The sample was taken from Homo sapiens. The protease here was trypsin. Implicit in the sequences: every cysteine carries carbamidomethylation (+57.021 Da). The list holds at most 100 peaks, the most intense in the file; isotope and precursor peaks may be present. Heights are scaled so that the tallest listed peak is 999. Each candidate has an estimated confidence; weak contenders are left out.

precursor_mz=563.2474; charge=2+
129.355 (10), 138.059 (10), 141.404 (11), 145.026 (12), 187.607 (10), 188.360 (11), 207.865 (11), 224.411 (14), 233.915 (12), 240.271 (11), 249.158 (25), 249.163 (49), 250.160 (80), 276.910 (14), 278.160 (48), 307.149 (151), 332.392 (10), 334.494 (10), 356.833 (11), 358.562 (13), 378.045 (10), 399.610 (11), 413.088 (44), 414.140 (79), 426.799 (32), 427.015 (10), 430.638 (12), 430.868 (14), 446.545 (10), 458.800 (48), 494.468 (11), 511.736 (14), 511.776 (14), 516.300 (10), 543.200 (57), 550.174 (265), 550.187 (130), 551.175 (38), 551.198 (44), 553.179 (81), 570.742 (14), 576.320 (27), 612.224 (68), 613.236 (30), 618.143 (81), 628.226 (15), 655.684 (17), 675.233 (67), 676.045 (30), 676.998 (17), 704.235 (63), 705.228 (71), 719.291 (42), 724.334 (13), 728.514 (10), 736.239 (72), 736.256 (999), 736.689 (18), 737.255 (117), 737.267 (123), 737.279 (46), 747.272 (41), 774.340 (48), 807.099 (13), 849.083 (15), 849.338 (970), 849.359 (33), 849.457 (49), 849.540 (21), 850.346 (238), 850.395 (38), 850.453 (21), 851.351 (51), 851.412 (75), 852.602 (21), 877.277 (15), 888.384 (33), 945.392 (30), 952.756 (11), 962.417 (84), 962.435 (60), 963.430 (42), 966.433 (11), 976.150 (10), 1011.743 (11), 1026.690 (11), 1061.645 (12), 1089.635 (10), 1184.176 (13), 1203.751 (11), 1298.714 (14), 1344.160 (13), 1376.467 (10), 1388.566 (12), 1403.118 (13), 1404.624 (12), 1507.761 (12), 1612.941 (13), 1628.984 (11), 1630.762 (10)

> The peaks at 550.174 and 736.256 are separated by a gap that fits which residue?
Observed difference: 186.082. Matching residue: tryptophan (W). Residue mass: 186.079.

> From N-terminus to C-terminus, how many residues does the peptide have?
Residues: 7.

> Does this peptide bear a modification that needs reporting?
Yes, the peptide bears phosphorylation on Y5.

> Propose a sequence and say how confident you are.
{"YLLWY(ph)CK": 0.99}

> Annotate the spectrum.
249.158	a(2)
307.149	y(2)
543.200	LWY(ph) internal
550.174	y(3)
551.175	y(3) isotope
576.320	b(4)
736.256	y(4)
737.255	y(4) isotope
849.338	y(5)
945.392	y(6)-NH3
962.417	y(6)

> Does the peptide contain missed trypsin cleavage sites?
None.

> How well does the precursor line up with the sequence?
The computed m/z is 563.2456; the error is therefore +3.2 ppm.